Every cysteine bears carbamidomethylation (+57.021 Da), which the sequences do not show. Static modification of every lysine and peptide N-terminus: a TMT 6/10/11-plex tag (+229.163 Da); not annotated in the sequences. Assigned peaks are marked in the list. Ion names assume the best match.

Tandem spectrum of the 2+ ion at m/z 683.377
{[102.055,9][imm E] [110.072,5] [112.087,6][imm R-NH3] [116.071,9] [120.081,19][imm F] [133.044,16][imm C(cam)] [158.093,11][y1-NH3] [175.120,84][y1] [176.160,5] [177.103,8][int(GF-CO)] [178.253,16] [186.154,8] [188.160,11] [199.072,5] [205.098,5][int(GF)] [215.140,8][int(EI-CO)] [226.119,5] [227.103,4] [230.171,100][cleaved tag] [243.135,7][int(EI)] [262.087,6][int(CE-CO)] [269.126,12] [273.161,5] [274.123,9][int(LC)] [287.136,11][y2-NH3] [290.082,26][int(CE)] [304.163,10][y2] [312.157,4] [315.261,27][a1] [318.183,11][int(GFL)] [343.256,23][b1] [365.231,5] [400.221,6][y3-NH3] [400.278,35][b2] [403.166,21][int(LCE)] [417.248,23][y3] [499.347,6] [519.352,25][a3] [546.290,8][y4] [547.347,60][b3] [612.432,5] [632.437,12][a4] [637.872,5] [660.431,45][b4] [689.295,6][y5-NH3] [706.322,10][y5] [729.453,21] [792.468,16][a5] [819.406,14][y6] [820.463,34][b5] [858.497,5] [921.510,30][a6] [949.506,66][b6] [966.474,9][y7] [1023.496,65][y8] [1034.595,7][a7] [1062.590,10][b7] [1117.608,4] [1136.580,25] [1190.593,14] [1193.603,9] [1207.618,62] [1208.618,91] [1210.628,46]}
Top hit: LGFLCEIER (confidence 99%)
Cleavages seen: 8 of 8
Protein: NAD kinase (nadK, B8FQ43)
Residues: 79-87
Neutral mass: 1364.739 Da
Order taken from the database: none

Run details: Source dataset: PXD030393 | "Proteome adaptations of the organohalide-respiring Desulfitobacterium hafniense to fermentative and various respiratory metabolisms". Organism of origin: Desulfitobacterium hafniense DCB-2. Sample conditions: strain: DCB-2; material: cells; extract: OFF-Gel peptide fraction; fraction: 02. Protease used: trypsin. Spectra were acquired by HCD fragmentation; the instrument was Orbitrap Fusion Lumos.